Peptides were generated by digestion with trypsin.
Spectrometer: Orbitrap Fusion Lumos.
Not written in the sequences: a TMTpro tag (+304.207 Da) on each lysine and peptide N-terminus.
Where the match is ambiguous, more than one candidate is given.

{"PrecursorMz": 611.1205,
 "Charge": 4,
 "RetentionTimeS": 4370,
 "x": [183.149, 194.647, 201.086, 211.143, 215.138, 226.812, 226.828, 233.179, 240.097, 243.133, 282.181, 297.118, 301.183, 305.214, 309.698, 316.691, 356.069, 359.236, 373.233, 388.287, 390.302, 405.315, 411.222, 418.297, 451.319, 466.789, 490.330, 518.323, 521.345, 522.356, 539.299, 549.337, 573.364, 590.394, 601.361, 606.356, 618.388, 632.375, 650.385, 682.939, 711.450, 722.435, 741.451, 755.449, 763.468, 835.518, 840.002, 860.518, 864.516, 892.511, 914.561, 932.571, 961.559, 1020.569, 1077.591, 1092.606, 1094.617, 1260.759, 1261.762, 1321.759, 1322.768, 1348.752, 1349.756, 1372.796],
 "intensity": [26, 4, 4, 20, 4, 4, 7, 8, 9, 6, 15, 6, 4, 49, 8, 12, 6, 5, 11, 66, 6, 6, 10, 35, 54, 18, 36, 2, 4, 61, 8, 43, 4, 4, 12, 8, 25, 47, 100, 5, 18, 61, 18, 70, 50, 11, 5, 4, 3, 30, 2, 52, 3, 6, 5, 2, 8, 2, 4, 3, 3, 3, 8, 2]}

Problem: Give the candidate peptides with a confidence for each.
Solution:
1) LMTLEQGKPLAEAK: very high, 99%

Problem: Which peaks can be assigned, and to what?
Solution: internal PL-CO = 183.149 | internal AE = 201.086 | internal PL = 211.143 | internal TL = 215.138 | internal LE = 243.133 | internal PLA = 282.181 | intact tag = 305.214 | a1 = 390.302 | internal PLAE = 411.222 | b1 = 418.297 | y1 = 451.319 | y6^2 = 466.789 | internal GK = 490.330 | a2 = 521.345 | y2 = 522.356 | b2 = 549.337 | internal QGK = 618.388 | b3-H2O = 632.375 | b3 = 650.385 | y7^2 = 682.939 | y8^2 = 711.450 | y4 = 722.435 | b8^2 = 755.449 | b4 = 763.468 | y5 = 835.518 | y10^2 = 840.002 | b10^2 = 860.518 | a5 = 864.516 | b5 = 892.511 | y6-H2O = 914.561 | y6 = 932.571 | b6 = 1020.569 | b7 = 1077.591

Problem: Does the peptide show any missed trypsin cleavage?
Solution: No, none.

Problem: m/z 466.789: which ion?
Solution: The m/z 466.789 peak is y6^2, meaning the last 6 residues (PLAEAK), charge 2+.